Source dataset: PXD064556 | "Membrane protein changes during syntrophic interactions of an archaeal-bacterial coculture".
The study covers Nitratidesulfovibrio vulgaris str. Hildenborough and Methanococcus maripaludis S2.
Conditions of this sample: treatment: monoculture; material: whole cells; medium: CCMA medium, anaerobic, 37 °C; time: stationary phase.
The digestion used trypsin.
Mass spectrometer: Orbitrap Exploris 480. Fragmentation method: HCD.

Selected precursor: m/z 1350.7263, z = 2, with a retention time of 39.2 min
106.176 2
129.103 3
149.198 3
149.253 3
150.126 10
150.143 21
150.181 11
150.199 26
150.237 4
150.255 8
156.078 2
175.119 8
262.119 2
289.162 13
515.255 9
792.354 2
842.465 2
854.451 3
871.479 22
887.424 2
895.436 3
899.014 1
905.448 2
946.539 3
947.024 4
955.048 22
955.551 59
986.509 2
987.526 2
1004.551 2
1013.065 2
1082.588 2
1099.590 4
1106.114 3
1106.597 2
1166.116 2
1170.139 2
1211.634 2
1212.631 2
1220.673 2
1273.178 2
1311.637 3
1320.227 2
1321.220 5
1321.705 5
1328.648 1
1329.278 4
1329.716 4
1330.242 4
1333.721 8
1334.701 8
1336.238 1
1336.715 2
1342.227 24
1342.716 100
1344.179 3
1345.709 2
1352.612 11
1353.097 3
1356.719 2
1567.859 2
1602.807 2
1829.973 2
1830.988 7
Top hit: NFTQSVDLIVNLKELDLSRPENR (90%)
Precursor error: +5.1 ppm | Matched intensity: 25% | Protein: Large ribosomal subunit protein uL1 (rpl1, Q6M0L0) | Taxon: Methanococcus maripaludis | Precursor neutral mass: 2699.438 Da | Order taken from the database: N1-F2, T3-D7, I9-L12, K13-E14, L17-R19, P20-E21
Fragment ions: p-NH3++ (1342.227); y7 (871.479); y16++ (955.048); y2 (289.162); y4 (515.255); y1 (175.119); y9 (1099.590); y7-NH3 (854.451); y16-NH3++ (946.539); b16 (1829.973); b7 (792.354); y8 (986.509); b8 (905.448); b2 (262.119); y11 (1356.719); y21-NH3++ (1211.634); b8-H2O (887.424)